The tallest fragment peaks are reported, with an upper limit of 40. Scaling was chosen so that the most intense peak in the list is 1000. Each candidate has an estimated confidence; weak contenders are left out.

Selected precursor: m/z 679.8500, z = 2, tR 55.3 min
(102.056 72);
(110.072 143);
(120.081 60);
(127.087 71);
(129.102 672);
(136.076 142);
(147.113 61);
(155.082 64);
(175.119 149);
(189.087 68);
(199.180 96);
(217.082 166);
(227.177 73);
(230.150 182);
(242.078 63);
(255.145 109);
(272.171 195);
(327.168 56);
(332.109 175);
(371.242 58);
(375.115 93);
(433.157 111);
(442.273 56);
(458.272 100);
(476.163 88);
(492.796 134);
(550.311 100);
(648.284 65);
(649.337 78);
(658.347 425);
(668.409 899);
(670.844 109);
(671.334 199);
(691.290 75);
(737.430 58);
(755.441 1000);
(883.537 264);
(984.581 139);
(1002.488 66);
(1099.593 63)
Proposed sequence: [+43.0058]-SEDTKSPLSVPR, almost certain, 99%
Modified residues: carbamylation on the N-terminus
Chemical formula: C56H95N17O22
Mass error: +1.2 ppm
Intensity explained: 64%
Cleavages seen: 9 of 11
Protein: Sorbin and SH3 domain-containing protein 1 (SORBS1, Q9BX66)
Taxon: Homo sapiens
Observed mass: 1357.685 Da
Order taken from the database: S1-E2, P7-L8
Matched peaks:
102.056 → imm E
175.119 → y1
189.087 → internal-DT-CO
217.082 → internal-DT
230.150 → internal-TK
242.078 → b2-H2O
255.145 → y2-NH3
272.171 → y2
371.242 → y3
375.115 → b3
442.273 → y8 2+
458.272 → y4
476.163 → b4
492.796 → y9 2+
550.311 → y10 2+
668.409 → y6
670.844 → prec-H2O 2+
671.334 → prec-NH3 2+
691.290 → b6
737.430 → y7-H2O
755.441 → y7
883.537 → y8
984.581 → y9

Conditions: The sample was taken from Homo sapiens. Sample conditions: material: saphenous vein tissue; clinical group: normal saphenous vein; extract: 4 M guanidine hydrochloride extract. The fragmentation method was HCD.